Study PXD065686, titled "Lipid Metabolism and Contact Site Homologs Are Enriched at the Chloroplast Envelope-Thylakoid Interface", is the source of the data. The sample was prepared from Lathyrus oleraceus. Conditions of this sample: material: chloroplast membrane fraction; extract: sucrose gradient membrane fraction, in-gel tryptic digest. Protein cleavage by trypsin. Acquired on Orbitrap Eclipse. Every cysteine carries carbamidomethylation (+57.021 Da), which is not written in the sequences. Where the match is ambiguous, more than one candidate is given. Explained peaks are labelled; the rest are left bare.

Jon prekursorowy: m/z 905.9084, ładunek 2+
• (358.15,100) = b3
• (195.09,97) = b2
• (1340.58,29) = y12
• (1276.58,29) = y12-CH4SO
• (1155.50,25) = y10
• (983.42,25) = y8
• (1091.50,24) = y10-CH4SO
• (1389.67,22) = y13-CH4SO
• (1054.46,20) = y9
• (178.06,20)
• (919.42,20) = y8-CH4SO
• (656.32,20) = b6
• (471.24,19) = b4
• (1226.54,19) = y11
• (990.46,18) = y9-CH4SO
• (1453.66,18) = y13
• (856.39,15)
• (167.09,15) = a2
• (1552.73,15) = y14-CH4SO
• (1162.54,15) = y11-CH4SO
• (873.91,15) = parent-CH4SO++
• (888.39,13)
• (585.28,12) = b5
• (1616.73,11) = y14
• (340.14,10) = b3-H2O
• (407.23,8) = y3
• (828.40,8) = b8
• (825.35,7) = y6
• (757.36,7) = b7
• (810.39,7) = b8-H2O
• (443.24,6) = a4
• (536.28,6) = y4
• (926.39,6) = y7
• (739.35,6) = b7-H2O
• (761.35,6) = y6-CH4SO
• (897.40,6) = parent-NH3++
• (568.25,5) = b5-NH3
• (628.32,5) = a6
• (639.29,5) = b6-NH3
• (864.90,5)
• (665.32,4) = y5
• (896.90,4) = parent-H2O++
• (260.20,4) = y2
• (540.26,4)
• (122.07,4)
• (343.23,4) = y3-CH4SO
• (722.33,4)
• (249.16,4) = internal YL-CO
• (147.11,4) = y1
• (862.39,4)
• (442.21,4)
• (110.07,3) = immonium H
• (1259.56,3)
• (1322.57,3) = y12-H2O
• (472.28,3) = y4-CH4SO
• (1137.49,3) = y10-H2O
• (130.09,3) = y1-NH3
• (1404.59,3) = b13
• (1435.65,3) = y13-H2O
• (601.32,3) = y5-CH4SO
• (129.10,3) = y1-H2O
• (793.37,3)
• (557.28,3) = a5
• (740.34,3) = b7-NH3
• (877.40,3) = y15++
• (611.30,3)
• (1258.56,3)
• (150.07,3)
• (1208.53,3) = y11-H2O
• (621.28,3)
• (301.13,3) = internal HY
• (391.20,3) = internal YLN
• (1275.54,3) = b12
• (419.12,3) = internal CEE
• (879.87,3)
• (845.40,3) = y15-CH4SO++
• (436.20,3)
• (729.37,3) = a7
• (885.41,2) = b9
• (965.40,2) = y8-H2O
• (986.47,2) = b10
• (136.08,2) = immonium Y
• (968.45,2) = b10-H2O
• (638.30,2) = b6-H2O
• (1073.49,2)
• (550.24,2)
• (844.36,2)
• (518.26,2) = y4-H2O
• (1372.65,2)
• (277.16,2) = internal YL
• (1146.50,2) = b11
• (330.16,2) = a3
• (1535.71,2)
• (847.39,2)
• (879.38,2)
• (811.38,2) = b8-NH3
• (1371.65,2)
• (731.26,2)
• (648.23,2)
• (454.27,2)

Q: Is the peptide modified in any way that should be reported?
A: Affirmative: oxidation on M14.

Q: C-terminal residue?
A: Lysine, K.

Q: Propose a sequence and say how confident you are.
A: GHYLNATAGTCEEM[+15.9949]LK (confidence 99%)